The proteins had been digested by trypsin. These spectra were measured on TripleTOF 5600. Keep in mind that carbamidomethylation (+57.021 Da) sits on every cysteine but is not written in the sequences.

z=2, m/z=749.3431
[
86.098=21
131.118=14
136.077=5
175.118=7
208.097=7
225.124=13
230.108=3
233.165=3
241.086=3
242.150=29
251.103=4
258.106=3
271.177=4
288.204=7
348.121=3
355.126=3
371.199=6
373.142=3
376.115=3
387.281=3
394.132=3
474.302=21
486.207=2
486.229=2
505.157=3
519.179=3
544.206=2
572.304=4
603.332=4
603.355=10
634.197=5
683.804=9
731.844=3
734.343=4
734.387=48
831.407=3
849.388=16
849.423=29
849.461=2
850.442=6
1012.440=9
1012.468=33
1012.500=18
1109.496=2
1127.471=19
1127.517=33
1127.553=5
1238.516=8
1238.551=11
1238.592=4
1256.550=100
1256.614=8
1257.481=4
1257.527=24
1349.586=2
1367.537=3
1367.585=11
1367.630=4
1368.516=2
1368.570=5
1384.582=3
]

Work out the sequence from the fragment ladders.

Precursor m/z 749.3431 at 2+ works out to 1496.672 Da neutral mass.

From a start of water plus a proton (19.018), the y ions read from the C-terminal end:
y1 175.118: +156.100 = R
y2 288.204: +113.086 = L/I
y 474.302: +186.098 = maybe W, or S + V; order not shown
y 603.355: +129.053 = E
y 734.387: +131.032 = M
y 849.423: +115.036 = D
y 1012.468: +163.045 = Y
y 1256.550: +244.082 = maybe D + E, or M(+15.99) + P; order not shown
Subtracting the last y ion from MH+: 241.13 = maybe L/I + Q; order not shown

b series, reading in from the N-terminus, initial value a proton (1.007):
b2 242.150: +241.143 = maybe L/I + Q; order not shown
b3 371.199: +129.049 = E
b4 486.229: +115.030 = D

Putting the steps together: (241.143 Da)EDYDME(186.098 Da)LR. This is not a full sequence. L = Leu or Ile.

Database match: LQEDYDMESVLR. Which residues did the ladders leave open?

241.143: LQ, 241.143 by calculation
186.098: SV, 186.100 by calculation
Total: 1496.682 Da calculated, 1496.672 Da from the precursor.

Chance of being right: 99%
Ion assignments:
ion	m/z
imm L/I	86.098
imm Y	136.077
y1	175.118
b2-17	225.124
b2	242.150
y2-17	271.177
y2	288.204
internal MES	348.121
b3	371.199
internal DME	376.115
y4	474.302
b4	486.229
y5	603.355
y11-18(2+)	683.804
y6	734.387
y7-18	831.407
y7	849.423
y8	1012.468
y9-18	1109.496
y9	1127.517
y10-18	1238.551
y10	1256.550
y11-17	1367.585
y11	1384.582